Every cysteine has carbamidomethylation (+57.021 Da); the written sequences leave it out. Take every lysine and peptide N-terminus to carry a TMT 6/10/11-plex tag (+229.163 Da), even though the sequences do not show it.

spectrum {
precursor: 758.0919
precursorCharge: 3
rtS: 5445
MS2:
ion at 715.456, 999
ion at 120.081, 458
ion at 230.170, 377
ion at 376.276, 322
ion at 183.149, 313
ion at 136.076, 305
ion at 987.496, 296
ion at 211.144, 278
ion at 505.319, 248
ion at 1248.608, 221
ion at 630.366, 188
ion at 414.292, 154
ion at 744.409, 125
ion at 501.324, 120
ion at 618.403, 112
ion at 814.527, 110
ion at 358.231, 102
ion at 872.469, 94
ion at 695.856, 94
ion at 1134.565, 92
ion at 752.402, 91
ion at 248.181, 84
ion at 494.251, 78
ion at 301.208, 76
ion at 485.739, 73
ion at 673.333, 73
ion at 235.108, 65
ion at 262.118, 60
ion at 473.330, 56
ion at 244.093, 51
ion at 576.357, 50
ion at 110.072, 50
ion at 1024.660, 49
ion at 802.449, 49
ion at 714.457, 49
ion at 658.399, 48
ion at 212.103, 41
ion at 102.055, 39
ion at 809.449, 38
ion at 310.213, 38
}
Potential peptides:
* ALSENQDFNPLVPLEK (prob. 99%)
Theoretical neutral mass: 2271.2516 Da
Mass error: +1.0 ppm
Bond coverage: 14 of 15
Species: Felis catus
Neutral mass: 2271.254 Da
Order not fixed by the main ion series: P10-L11
What each peak is:
102.055 → immonium E
120.081 → immonium F
183.149 → internal PL-CO
211.144 → internal PL
212.103 → internal NP
230.170 → whole tag
244.093 → internal EN
262.118 → internal FN
301.208 → b1
310.213 → internal PLV
358.231 → y4²⁺
376.276 → y1
414.292 → b2
473.330 → a3
501.324 → b3
505.319 → y2
618.403 → y3
630.366 → b4
715.456 → y4
744.409 → b5
814.527 → y5
872.469 → b6
987.496 → b7
1024.660 → y7
1134.565 → b8
1248.608 → b9

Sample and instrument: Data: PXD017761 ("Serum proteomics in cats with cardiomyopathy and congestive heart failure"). Organism: Felis catus. Experimental condition: material: serum. The protease used was trypsin. Instrument: Q Exactive.